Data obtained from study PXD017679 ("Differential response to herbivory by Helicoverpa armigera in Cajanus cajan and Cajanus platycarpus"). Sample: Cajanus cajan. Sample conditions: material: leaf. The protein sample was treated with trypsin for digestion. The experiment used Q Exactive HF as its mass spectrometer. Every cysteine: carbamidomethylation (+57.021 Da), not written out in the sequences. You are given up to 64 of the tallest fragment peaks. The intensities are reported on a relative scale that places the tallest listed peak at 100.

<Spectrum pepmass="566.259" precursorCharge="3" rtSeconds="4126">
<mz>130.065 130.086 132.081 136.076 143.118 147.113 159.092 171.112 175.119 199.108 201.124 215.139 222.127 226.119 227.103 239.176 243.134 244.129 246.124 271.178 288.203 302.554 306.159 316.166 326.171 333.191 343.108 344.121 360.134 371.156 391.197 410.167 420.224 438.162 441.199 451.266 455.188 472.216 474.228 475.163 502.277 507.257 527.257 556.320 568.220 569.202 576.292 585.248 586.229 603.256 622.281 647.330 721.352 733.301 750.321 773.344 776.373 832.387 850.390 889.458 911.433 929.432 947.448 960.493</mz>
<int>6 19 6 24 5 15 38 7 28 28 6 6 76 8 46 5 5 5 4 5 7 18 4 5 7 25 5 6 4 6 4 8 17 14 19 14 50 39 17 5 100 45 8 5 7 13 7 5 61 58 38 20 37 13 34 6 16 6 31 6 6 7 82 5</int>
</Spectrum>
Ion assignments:
147.113,y1 +K
333.191,y2 +W
420.224,y3 +S
507.257,y4 +S
622.281,y5 +D
721.352,y6 +V
850.390,y7 +E
947.448,y8 +P
474.228,y8++
244.129,b2 +KD
472.216,b4 +NN
603.256,b5 +M
750.321,b6 +F
130.086,y1-NH3
316.166,y2-NH3
832.387,y7-H2O
929.432,y8-H2O
226.119,b2-H2O
227.103,b2-NH3
455.188,b4-NH3
585.248,b5-H2O
586.229,b5-NH3
733.301,b6-NH3
326.171,internal PEV
344.121,internal DNN
360.134,internal NNM
441.199,internal PEVD
475.163,internal DNNM
159.092,imm(W)
Matches:
- KDNNMFPEVDSSWK: 0.99
PTMs: none; Molecular formula: C74H109N19O25S; Theoretical neutral mass: 1695.7563 Da; Explained intensity: 60%; Bond coverage: 11 of 13; Protein: Uncharacterized protein MJ1426 family (KK1_013133, A0A151TIG5); Measured neutral mass: 1695.755 Da